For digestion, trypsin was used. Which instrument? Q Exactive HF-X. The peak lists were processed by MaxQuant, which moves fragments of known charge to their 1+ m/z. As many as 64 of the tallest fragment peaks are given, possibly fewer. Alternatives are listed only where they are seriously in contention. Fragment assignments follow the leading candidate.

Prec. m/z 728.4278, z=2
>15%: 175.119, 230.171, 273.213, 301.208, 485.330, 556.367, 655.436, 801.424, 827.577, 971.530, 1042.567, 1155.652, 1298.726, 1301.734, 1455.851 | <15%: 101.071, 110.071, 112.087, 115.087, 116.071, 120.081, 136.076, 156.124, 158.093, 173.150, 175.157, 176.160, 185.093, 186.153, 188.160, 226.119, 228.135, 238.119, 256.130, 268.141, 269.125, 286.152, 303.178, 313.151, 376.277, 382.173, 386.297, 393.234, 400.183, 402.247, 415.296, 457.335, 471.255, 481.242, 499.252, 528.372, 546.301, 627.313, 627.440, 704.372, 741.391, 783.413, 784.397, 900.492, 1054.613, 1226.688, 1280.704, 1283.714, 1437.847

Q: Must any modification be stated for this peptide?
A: Yes - a TMT 6/10/11-plex tag on the N-terminus.

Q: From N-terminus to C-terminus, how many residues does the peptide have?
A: The peptide is 13 residues long.

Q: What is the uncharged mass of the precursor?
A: From (m/z − 1.00728) × 2 we get 1454.841 Da.

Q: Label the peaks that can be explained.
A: imm(Q) = 101.071, imm(R-17) = 112.087, y1-17 = 158.093, y1 = 175.119, int. PS = 185.093, int. VQ = 228.135, intact tag = 230.171, int. PSA-18 = 238.119, int. PSA = 256.130, a1 = 273.213, y2-17 = 286.152, b1 = 301.208, y2 = 303.178, int. PSAG = 313.151, a2 = 386.297, int. PSAGS = 400.183, y3 = 402.247, a3 = 457.335, b3 = 485.330, int. PSAGSV = 499.252, a4 = 528.372, y5 = 546.301, b4 = 556.367, a5 = 627.440, b5 = 655.436, y7 = 704.372, y8-18 = 783.413, y8-17 = 784.397, y8 = 801.424, y9 = 900.492, y10 = 971.530, y11 = 1042.567, b10 = 1054.613, y12 = 1155.652, precursor = 1455.851

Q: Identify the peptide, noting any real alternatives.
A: (+229.16)-ALAAVPSAGSVQR
Match confidence: 99%

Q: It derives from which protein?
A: Protein scribble homolog (SCRIB, Q14160), residues 1270 to 1282.

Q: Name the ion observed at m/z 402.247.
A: That's y3 at m/z 402.247, in other words the last 3 residues (VQR), charge 1+.

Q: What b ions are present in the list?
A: b1, b3, b4, b5 and b10.

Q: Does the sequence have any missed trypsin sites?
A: No.